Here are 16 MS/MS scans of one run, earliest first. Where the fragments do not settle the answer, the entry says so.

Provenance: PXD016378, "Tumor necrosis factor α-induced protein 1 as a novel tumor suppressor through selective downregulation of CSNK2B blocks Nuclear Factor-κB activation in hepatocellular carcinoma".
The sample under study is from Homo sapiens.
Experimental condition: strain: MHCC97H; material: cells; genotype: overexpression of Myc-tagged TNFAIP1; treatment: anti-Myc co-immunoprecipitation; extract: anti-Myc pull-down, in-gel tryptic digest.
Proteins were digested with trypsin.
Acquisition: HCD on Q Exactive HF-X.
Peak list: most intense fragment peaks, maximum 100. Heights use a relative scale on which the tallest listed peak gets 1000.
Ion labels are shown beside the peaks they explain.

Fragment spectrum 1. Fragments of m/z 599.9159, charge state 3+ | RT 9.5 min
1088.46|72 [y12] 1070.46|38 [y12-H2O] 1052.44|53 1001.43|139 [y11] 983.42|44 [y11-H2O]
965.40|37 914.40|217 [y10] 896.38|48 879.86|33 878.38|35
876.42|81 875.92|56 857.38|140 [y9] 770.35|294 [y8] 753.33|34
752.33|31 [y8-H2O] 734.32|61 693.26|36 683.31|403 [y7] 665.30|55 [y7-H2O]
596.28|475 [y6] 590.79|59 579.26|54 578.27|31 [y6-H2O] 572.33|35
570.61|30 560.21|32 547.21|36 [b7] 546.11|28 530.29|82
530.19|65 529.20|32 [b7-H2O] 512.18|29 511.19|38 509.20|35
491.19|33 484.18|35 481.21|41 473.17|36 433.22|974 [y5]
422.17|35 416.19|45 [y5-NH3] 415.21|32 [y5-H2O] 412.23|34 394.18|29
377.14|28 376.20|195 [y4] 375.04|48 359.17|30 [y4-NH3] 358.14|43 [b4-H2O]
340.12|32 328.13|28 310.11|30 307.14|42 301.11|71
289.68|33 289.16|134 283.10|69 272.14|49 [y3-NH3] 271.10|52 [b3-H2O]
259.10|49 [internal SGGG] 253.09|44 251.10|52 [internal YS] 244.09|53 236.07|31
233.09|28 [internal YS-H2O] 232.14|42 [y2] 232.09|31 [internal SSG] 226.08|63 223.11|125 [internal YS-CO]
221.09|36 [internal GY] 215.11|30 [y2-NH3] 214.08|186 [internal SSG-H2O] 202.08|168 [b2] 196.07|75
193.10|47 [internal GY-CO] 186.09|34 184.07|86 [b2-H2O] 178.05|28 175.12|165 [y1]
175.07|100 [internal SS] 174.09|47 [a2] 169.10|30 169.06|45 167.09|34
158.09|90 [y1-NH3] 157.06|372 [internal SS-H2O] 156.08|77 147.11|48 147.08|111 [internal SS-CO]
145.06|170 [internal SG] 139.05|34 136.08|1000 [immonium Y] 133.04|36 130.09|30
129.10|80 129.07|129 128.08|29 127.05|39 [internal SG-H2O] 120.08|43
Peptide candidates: {"[+57.0215]-GSSSGGGYSSGSSSYGSGGR": "40%"}

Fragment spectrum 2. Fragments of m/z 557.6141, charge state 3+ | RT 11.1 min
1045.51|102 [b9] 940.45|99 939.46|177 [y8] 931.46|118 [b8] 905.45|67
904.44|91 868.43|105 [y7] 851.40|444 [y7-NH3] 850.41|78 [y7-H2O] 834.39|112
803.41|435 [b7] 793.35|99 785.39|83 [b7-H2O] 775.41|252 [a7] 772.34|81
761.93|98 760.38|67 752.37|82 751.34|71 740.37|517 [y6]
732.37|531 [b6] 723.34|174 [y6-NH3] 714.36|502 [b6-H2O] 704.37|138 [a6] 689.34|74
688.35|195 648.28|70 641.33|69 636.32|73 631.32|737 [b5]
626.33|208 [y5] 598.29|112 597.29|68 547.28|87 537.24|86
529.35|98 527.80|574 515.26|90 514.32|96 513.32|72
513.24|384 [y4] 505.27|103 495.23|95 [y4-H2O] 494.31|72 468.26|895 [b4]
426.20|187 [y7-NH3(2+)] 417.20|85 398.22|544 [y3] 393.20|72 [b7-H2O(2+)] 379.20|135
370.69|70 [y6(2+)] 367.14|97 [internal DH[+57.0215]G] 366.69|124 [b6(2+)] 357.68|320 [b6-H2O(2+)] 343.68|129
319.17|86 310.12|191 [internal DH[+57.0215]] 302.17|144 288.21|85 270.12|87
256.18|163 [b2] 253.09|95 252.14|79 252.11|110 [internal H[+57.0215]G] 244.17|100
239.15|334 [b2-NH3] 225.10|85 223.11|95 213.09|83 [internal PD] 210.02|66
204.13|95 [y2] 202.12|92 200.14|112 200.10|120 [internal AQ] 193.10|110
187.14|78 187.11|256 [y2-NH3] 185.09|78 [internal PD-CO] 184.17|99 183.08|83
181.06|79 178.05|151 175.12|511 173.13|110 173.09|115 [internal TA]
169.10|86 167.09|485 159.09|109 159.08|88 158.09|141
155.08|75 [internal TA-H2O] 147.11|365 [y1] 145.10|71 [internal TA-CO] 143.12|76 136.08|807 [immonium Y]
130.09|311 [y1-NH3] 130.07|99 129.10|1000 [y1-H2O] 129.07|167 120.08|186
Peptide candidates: {"VRPDYTAQNLDH[+57.0215]GK": "90%"}

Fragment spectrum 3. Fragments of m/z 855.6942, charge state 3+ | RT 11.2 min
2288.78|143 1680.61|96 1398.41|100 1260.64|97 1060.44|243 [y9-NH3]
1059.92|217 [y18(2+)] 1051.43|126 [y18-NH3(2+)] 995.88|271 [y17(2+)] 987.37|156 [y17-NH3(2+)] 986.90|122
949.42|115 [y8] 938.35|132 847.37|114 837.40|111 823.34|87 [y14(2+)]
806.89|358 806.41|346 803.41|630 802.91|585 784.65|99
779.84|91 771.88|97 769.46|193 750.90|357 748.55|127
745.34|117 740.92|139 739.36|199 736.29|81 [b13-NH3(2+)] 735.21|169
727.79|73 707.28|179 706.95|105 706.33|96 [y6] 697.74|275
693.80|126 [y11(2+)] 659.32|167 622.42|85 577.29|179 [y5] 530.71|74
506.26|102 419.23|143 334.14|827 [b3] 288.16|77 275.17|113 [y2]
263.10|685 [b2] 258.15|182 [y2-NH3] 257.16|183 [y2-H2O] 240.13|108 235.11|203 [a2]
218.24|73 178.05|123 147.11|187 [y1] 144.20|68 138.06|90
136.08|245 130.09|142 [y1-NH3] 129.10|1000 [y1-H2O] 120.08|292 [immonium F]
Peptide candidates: {"FDALKDDDSGDH[+57.0215]DQNEENSTQK": "45%", "FDALKDDDSGDHD[+57.0215]QNEENSTQK": "25%"}

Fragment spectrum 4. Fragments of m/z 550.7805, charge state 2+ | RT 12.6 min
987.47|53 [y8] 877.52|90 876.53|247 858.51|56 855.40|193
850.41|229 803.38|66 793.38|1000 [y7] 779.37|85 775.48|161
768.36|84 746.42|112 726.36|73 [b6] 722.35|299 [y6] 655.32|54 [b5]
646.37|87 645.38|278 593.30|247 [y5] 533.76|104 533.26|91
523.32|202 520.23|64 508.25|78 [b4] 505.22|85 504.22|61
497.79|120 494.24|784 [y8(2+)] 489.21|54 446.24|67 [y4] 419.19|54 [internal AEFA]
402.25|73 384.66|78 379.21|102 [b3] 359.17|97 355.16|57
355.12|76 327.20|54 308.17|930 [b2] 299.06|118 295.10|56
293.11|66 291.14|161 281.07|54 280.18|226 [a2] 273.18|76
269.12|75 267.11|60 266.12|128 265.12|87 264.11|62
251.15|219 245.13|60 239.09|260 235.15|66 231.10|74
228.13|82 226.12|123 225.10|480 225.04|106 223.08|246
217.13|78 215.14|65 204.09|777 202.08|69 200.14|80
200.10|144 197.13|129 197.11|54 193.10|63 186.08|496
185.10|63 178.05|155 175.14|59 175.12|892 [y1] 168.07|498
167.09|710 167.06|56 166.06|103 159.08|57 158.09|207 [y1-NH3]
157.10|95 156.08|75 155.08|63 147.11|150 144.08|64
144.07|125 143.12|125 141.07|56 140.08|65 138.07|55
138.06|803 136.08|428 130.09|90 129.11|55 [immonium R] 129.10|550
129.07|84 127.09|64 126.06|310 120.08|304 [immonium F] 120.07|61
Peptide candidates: {"LH[+57.0215]AEFAAER": "75%"}

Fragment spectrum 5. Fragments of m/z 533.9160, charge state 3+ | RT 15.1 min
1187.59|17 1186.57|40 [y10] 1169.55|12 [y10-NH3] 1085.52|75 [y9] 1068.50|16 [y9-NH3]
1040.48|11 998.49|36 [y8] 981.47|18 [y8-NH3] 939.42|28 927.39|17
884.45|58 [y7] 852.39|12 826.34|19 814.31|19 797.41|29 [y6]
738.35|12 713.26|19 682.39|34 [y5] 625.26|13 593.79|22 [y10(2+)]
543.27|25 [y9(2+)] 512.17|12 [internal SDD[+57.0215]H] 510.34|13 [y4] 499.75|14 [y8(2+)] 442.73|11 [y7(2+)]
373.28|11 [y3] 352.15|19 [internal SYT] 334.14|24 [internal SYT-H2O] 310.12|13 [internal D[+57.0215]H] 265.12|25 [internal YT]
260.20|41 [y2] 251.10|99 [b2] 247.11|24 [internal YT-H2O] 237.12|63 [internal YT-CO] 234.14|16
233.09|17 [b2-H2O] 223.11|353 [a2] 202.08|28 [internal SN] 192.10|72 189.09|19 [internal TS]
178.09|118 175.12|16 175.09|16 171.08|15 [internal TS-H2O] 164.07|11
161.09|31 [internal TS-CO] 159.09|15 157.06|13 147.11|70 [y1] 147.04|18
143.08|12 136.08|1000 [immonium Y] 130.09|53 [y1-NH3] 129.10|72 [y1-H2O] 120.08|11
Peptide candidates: {"YSYTSNSDD[+57.0215]HLLK": "60%", "YSYTSNSDDH[+57.0215]LLK": "10%"}

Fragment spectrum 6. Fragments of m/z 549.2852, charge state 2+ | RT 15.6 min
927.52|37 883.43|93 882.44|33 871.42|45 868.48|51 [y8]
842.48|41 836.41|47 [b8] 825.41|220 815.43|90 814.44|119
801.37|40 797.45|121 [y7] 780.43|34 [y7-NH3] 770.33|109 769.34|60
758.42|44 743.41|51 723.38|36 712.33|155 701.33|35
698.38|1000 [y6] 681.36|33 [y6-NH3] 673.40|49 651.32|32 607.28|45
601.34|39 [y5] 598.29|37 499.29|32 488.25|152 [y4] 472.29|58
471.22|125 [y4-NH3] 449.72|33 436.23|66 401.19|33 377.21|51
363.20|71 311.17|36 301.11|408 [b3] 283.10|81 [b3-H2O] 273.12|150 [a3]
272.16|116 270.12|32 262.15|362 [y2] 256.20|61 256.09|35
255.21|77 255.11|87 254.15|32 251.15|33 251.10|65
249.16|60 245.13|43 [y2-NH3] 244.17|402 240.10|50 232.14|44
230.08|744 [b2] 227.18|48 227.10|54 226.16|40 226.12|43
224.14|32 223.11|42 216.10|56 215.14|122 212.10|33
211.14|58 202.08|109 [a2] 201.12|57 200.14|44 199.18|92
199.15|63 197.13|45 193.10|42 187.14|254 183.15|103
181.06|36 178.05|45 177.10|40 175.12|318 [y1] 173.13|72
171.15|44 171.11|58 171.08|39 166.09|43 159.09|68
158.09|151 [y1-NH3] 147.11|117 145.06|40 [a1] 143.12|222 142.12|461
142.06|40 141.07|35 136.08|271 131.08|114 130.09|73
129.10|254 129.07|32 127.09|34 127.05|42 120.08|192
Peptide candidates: {"[+57.0215]-DGAVPLPESR": "45%", "D[+57.0215]GAVPLPESR": "30%"}

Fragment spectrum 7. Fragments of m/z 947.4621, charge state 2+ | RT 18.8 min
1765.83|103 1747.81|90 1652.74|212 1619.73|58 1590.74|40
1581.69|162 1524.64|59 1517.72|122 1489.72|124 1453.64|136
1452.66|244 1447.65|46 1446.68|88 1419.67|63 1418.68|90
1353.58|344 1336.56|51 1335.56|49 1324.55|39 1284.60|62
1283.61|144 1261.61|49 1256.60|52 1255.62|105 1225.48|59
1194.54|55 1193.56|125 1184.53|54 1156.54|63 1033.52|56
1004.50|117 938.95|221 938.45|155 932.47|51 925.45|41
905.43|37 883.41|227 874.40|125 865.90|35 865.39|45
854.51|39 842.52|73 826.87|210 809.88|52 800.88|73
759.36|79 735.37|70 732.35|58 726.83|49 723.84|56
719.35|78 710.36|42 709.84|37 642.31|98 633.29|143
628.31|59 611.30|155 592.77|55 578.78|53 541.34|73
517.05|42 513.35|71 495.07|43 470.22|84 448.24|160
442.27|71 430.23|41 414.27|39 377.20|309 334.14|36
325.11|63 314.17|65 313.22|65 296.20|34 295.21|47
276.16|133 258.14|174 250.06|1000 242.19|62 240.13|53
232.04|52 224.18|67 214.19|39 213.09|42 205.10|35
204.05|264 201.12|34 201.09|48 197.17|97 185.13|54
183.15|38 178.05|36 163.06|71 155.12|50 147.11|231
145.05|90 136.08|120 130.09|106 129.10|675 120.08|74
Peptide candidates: unidentified

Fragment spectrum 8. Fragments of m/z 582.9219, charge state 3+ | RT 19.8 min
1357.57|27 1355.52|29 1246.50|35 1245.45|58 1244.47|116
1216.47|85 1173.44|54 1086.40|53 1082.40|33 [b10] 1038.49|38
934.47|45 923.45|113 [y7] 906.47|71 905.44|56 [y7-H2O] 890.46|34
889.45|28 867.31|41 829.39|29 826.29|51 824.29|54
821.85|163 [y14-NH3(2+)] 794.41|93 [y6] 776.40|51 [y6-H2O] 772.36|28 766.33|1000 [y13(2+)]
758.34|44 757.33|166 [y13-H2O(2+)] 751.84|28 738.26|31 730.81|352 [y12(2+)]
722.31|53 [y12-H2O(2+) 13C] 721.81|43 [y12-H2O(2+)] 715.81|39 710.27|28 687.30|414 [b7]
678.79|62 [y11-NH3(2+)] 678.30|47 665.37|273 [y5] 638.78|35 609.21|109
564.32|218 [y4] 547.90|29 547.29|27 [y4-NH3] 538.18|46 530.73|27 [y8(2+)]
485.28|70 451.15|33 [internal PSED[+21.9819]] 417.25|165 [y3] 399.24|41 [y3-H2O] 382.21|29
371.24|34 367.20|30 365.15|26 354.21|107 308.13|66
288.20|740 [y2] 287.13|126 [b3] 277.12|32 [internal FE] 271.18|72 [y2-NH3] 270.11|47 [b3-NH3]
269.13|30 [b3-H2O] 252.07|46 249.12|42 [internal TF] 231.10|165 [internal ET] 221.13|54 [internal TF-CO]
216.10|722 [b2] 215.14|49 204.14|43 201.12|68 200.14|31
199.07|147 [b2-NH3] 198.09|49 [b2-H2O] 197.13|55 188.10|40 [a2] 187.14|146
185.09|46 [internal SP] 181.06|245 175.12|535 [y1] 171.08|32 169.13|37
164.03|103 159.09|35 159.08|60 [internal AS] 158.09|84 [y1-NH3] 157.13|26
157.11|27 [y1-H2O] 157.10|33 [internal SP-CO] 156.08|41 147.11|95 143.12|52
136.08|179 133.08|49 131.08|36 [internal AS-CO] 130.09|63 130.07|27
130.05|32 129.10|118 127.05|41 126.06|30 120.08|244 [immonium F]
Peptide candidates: {"SQASPSEDEETFELR + a sodium ion in place of a proton (+21.982 Da) (site open)": "90%"}

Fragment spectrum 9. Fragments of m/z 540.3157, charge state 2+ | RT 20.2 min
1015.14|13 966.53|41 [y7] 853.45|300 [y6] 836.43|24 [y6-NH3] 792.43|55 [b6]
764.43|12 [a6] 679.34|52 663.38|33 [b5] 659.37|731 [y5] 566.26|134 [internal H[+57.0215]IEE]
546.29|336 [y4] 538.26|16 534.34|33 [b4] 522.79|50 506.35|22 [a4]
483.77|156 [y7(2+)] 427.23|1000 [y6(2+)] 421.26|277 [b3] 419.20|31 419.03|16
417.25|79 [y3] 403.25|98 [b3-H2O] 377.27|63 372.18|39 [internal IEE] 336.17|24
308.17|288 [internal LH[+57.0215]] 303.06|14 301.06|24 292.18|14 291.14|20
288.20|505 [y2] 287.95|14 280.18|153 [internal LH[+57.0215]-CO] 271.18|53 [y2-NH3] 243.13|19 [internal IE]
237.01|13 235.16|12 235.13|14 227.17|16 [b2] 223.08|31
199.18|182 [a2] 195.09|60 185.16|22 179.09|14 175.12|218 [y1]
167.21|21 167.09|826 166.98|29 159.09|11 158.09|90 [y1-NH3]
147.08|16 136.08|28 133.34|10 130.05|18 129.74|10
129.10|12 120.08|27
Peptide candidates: {"LLH[+57.0215]IEELR": "90%"}

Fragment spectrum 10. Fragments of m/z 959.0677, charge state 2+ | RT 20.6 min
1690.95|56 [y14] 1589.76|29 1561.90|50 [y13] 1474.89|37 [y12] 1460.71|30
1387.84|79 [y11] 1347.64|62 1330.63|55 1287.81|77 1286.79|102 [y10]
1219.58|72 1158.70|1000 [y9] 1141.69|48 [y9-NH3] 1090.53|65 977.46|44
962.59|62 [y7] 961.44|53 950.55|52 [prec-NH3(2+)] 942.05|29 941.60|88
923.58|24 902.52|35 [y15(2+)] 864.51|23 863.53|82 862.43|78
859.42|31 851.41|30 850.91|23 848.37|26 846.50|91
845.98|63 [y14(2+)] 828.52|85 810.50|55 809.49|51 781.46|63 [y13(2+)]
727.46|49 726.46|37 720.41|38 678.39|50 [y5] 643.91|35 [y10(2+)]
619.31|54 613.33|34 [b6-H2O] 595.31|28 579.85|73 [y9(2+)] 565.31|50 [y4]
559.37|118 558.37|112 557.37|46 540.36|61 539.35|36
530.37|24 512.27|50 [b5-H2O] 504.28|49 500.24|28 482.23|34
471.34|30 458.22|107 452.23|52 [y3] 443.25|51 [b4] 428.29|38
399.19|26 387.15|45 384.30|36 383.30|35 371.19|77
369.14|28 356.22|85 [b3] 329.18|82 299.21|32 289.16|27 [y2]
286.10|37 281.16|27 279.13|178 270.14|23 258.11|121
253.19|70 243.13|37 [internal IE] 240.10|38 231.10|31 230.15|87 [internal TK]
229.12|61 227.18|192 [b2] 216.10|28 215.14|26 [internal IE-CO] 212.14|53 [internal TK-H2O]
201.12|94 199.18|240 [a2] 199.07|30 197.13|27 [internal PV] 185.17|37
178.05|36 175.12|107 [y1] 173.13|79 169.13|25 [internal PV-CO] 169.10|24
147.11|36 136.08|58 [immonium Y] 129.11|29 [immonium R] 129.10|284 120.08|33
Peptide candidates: {"LIESSTKPVVK[+57.0215]LLYNR": "75%"}

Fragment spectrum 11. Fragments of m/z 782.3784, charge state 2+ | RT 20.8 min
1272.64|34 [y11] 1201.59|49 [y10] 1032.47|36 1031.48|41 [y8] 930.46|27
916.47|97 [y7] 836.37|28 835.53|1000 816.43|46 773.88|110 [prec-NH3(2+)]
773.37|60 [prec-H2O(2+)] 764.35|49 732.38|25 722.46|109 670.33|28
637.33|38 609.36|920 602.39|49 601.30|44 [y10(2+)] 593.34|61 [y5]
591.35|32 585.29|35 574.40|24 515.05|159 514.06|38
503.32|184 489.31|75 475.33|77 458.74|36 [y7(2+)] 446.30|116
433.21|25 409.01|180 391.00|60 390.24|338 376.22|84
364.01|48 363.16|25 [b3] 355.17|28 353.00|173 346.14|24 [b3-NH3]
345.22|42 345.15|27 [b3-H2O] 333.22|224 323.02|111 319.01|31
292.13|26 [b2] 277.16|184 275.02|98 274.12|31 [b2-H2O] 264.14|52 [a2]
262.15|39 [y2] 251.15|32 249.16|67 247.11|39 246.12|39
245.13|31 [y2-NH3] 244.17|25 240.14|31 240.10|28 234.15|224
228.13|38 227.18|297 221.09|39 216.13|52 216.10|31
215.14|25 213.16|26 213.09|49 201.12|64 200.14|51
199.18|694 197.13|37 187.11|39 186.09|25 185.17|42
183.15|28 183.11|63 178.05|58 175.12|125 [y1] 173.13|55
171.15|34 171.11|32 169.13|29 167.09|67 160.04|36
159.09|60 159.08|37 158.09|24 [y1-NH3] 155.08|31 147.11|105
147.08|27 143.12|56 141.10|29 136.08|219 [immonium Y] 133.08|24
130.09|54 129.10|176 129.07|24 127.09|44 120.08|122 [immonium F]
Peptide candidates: {"QYAGLDH[+57.0215]ELAFSR": "30%", "QYAGLDHE[+57.0215]LAFSR": "10%"}

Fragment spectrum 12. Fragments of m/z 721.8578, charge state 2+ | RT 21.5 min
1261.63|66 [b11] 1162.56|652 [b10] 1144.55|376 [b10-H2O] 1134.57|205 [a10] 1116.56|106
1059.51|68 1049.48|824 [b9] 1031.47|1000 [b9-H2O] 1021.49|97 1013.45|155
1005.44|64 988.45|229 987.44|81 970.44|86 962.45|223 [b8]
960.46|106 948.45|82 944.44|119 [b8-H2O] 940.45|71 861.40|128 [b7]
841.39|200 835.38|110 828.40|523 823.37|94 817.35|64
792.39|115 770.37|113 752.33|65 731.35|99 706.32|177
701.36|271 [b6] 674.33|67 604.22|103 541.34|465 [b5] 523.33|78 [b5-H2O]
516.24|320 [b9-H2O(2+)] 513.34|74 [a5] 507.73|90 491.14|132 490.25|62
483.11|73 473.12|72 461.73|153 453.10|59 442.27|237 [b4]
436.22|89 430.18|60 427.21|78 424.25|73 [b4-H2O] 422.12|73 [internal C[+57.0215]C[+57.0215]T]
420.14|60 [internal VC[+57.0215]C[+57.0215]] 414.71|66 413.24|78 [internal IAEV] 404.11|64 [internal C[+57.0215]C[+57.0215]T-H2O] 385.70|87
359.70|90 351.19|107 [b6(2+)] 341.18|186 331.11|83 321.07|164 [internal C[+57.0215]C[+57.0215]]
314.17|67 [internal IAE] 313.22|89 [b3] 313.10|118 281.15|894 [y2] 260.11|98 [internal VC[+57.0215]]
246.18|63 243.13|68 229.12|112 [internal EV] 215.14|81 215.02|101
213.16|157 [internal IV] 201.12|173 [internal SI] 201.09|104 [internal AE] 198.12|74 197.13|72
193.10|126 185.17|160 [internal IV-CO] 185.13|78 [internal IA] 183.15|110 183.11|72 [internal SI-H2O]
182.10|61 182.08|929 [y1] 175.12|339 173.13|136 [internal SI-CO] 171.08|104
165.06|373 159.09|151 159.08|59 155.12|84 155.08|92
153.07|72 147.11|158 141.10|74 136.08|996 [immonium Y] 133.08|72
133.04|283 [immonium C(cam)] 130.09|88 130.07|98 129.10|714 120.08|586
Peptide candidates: {"KIAEVC[+57.0215]C[+57.0215]TSIVY": "50%", "KLAEVC[+57.0215]C[+57.0215]TSIVY": "50%"}

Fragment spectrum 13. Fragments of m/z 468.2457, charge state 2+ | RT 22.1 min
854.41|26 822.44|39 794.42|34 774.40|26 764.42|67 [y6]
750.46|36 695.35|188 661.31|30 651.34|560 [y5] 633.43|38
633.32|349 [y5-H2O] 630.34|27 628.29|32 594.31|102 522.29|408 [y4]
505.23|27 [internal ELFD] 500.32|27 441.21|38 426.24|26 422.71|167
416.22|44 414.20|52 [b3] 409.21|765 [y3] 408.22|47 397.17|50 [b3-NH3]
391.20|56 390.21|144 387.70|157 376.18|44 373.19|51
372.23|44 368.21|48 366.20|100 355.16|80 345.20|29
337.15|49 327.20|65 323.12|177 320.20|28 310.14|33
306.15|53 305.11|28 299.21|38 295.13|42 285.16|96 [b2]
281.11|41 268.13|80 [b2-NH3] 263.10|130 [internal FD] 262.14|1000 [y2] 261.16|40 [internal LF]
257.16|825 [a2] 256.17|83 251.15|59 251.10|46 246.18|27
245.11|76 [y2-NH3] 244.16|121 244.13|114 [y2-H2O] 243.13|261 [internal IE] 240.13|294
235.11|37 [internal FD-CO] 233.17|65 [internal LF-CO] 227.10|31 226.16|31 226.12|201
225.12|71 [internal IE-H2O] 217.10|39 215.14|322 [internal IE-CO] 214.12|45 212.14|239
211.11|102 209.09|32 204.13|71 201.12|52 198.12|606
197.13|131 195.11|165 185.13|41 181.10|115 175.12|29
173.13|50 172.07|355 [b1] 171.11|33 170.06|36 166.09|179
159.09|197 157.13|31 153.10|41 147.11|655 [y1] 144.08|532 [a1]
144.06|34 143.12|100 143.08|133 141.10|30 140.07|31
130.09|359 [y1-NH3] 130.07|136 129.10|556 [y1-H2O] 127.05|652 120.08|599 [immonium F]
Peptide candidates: {"[+57.0215]-NIELFDK": "90%"}

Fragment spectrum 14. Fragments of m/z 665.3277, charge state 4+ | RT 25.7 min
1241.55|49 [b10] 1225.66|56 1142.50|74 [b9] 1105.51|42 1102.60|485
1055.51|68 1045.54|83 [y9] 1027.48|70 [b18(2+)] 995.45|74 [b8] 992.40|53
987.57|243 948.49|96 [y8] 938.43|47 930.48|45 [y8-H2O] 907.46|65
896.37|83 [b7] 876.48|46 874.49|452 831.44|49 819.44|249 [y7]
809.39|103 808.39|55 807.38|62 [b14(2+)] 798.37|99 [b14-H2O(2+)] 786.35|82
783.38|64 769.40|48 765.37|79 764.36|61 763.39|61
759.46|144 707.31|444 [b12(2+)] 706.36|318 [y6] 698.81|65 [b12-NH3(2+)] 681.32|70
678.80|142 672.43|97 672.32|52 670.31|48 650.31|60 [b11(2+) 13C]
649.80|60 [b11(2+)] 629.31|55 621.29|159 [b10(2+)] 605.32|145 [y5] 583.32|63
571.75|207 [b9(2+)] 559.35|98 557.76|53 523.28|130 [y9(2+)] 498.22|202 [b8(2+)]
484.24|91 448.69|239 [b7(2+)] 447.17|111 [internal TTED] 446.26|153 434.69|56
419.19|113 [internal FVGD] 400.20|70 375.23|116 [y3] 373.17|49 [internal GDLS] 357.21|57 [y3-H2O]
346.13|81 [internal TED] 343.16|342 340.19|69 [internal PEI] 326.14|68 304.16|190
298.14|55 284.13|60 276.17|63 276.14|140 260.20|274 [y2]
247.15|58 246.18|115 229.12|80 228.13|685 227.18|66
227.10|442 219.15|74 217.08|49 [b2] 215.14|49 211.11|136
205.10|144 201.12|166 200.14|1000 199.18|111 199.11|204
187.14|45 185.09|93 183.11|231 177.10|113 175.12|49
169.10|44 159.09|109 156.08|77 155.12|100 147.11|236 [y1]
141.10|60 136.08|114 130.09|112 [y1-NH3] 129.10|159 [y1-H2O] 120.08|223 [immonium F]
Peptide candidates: {"DTSNHFH[+57.0215]VFVGDLSPEITTEDIK": "35%", "DTSNH[+57.0215]FHVFVGDLSPEITTEDIK": "35%"}

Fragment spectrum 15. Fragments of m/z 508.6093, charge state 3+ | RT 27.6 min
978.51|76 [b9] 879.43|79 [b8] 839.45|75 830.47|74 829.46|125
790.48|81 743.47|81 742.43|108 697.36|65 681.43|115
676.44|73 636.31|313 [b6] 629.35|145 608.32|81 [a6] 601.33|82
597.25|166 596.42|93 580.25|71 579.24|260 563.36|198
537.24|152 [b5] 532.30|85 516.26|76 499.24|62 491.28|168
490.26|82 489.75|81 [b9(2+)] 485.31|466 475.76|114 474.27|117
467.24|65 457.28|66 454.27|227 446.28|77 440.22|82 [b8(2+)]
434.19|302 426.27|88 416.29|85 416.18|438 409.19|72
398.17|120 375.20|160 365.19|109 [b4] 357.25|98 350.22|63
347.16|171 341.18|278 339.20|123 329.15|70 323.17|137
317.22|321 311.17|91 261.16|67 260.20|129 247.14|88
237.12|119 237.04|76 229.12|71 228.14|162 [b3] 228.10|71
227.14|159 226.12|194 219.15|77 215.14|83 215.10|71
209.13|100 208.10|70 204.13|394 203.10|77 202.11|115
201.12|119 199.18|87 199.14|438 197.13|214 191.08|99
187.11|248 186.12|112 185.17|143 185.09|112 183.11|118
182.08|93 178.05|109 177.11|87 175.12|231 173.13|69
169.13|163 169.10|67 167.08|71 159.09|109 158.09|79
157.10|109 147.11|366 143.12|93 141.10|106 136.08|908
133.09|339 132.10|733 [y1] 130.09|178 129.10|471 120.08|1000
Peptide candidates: {"GAVHD[+57.0215]VKDVLDSVL": "30%", "GAVH[+57.0215]DVKDVLDSVL": "10%"}

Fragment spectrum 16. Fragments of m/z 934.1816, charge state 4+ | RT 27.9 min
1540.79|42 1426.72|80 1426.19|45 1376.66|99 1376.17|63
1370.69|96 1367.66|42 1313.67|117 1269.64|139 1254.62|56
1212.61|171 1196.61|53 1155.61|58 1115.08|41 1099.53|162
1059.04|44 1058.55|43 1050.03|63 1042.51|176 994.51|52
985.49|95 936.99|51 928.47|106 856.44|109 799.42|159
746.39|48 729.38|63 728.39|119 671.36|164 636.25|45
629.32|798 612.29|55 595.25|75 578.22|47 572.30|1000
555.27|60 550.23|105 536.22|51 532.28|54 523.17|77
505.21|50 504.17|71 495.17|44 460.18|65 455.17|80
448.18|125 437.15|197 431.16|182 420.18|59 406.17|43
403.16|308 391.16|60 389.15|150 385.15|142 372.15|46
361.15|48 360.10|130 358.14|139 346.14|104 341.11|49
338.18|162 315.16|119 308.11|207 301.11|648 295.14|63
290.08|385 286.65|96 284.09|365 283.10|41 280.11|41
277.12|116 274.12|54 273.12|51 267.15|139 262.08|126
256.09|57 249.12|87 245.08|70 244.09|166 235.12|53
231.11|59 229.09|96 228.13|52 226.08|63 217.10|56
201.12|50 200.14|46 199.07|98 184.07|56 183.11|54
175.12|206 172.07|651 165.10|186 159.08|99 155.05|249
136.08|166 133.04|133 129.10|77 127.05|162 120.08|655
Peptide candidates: none found